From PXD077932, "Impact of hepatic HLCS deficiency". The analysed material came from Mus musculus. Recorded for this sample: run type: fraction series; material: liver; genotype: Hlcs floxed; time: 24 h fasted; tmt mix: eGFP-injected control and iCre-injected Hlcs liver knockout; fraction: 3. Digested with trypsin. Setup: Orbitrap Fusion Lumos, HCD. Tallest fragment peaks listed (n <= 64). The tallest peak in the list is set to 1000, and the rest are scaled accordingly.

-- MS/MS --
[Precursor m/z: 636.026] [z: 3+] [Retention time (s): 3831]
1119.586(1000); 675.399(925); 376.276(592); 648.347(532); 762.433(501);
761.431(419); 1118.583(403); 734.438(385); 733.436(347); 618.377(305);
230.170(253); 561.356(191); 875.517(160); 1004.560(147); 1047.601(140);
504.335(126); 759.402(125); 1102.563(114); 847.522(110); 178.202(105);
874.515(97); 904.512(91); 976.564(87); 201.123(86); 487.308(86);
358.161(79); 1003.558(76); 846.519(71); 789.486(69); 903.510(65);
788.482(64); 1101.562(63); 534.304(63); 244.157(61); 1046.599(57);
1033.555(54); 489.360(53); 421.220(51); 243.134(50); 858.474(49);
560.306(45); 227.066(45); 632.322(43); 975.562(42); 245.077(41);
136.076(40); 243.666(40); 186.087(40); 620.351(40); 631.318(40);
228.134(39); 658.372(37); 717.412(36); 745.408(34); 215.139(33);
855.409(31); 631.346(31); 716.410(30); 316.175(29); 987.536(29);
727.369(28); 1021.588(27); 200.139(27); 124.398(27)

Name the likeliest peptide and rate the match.
RYTLNILEDIGGGQK(+229.16)
Est. probability: 0.99

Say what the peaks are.
376.276 (y1); 504.335 (y2); 561.356 (y3); 618.377 (y4); 675.399 (y5); 788.482 (y6); 903.510 (y7); 421.220 (b3); 534.304 (b4); 648.347 (b5); 761.431 (b6); 874.515 (b7); 1003.558 (b8); 1118.583 (b9); 487.308 (y2-17); 244.157 (y2-17^2); 658.372 (y5-17); 631.318 (b5-17); 1101.562 (b9-17); 620.351 (a5); 733.436 (a6); 846.519 (a7); 975.562 (a8); 186.087 (int(GQ)); 200.139 (int(LN-28)); 215.139 (int(TL)); 227.066 (int(ED-18)); 228.134 (int(LN)); 243.134 (int(LE)); 245.077 (int(ED)); 358.161 (int(LED)); 136.076 (immonium Y); 230.170 (tag ion)